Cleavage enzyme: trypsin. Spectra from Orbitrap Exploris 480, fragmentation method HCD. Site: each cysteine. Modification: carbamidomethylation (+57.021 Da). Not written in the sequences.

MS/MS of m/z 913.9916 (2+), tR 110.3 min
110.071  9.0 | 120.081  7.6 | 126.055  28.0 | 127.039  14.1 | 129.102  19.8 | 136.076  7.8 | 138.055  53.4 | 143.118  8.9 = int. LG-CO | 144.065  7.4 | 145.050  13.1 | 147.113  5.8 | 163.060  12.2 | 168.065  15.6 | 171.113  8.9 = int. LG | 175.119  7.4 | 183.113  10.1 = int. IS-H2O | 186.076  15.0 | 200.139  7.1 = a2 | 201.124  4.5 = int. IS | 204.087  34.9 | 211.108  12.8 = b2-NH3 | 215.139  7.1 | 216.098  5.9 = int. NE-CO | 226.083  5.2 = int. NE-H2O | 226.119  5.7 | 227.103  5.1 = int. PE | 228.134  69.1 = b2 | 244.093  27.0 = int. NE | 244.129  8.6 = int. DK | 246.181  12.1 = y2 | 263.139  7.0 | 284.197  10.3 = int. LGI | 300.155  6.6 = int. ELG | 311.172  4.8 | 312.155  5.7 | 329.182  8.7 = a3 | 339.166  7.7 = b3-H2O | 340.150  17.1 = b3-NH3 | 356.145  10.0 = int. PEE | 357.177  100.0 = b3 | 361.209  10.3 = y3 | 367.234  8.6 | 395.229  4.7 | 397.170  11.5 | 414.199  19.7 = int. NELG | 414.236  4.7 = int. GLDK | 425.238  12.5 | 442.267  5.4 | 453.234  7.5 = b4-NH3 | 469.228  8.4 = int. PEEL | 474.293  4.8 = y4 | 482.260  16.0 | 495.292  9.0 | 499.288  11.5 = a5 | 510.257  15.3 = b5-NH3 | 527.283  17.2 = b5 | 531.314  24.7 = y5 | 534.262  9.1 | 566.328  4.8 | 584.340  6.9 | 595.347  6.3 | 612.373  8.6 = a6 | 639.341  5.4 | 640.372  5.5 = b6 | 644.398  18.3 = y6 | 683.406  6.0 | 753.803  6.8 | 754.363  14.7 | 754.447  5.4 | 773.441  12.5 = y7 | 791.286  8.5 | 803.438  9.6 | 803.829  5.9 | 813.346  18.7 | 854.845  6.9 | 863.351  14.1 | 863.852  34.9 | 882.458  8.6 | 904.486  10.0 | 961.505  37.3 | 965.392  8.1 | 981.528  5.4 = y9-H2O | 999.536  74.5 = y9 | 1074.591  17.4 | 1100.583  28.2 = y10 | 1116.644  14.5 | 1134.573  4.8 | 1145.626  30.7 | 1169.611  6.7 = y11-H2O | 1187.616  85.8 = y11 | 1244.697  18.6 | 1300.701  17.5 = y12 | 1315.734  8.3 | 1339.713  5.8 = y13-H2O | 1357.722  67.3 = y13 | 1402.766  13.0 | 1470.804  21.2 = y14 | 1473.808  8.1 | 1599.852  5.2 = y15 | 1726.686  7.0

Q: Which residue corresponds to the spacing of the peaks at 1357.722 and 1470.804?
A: With a residue mass of 113.084, leucine or isoleucine (L/I) matches the gap of 113.082.

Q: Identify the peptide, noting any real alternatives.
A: LNELGISTPEELGLDKV
ID confidence: 99%

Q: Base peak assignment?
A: mz=357.177; ion=b3; description=the first 3 residues (LNE), charge 1+

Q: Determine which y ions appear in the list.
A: y2, y3, y4, y5, y6, y7, y9, y10, y11, y12, y13, y14 and y15.

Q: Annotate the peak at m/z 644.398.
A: The peak at m/z 644.398 comes from y6, that is, the last 6 residues (LGLDKV), charge 1+.